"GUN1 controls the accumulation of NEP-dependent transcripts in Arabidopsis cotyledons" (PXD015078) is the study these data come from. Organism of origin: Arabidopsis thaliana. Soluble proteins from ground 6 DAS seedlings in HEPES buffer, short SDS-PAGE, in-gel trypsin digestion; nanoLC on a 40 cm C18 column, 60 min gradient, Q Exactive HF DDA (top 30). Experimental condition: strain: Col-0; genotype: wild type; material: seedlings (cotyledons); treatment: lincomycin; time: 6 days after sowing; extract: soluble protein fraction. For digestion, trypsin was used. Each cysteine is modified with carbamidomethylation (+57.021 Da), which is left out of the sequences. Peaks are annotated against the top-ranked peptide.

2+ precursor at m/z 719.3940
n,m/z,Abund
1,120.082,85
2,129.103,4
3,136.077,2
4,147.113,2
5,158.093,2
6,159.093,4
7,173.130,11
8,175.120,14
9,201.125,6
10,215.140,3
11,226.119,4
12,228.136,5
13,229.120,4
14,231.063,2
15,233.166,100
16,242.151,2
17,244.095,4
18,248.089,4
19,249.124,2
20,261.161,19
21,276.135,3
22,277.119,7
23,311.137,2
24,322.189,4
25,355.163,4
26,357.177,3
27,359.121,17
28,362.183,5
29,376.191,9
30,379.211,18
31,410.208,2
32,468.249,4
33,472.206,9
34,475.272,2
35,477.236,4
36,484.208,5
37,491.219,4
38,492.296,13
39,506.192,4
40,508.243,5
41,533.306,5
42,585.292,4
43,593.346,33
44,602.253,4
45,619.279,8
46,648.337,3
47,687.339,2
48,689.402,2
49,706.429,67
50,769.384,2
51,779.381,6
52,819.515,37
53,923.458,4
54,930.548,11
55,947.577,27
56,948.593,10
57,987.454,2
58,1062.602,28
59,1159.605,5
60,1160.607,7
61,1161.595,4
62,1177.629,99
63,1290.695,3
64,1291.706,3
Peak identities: 175.12 y1; 322.19 y2; 379.21 y3; 492.30 y4; 593.35 y5; 706.43 y6; 819.52 y7; 947.58 y8; 1062.60 y9; 1177.63 y10; 261.16 b2; 376.19 b3; 491.22 b4; 619.28 b5; 158.09 y1-17; 362.18 y3-17; 475.27 y4-17; 689.40 y6-17; 930.55 y8-17; 1160.61 y10-17; 602.25 b5-17; 233.17 a2; 201.13 internal-ID-28; 215.14 internal-LT; 229.12 internal-ID; 231.06 internal-DD; 242.15 internal-QI; 244.10 internal-DQ; 357.18 internal-DQI; 359.12 internal-DDQ; 472.21 internal-IDDQ; 120.08 Imm-F
Possible sequences:
* FIDDQILTLGFR - very strong, 99%
Modified residues: none
Monoisotopic mass: 1436.7664 Da
Share of listed intensity explained: 83%
Bond coverage: 10 of 11
Measured neutral mass: 1436.773 Da
Residues whose order the peaks leave open: F1-I2